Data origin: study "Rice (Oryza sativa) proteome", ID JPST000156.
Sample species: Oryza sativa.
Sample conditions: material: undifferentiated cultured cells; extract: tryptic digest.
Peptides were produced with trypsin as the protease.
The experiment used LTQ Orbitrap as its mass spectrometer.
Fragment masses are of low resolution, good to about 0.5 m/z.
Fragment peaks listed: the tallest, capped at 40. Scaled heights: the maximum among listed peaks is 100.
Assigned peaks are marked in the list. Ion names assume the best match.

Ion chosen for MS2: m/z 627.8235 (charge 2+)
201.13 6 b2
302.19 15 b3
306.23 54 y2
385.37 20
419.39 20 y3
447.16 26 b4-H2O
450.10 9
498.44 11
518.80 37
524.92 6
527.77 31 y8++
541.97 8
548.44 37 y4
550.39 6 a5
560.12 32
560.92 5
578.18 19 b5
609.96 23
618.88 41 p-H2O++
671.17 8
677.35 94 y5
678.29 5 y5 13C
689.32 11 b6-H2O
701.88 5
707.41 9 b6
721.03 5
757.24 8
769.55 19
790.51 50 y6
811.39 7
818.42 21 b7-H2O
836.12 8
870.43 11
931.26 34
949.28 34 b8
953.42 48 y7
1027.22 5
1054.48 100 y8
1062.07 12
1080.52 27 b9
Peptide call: SITYLEELMR (secure)
Chemical formula: C55H91N13O18S | Precursor error: -0.1 ppm | Cleavages seen: 8 of 9